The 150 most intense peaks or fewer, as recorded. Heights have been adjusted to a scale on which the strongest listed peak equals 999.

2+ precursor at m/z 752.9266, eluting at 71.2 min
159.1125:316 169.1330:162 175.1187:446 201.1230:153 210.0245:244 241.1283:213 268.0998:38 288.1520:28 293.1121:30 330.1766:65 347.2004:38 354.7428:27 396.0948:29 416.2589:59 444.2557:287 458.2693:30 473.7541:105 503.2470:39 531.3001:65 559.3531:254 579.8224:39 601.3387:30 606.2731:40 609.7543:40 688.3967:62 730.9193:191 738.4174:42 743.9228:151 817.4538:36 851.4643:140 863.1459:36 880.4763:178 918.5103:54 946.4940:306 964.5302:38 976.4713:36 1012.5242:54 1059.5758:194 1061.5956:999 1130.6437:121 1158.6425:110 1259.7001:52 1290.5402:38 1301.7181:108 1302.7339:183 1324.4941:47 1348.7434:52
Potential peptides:
- SVTRPLYELVTAR, 99%
Molecular formula: C67H113N19O20; Explained intensity: 71%; From protein: Complement component C8 beta chain (c8b, A0A1S3R506); Protein positions: 1116-1128; Neutral mass: 1503.839 Da; Stretches of unproven order: S1-T3
Assignments: 1061.5956 y9, 175.1187 y1, 159.1125 a2, 946.4940 b8, 444.2557 b4, 559.3531 y5, 1059.5758 b9, 201.1230 VT internal, 743.9228 prec-H2O^2+, 851.4643 y7, 1130.6437 a10, 1158.6425 b10, 1301.7181 y11-NH3, 473.7541 b8^2+, 531.3001 y9^2+, 330.1766 y3-NH3, 688.3967 y6, 416.2589 a4, 1259.7001 b11, 579.8224 b10^2+, 503.2470 PLYE internal, 964.5302 y8, 347.2004 y3, 817.4538 b7, 293.1121 YE internal, 288.1520 b3

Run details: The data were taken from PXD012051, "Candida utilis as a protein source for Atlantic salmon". In terms of species, the sample is from Salmo salar. Sample conditions: material: blood plasma. Proteolysis: trypsin. Data were collected on Q Exactive.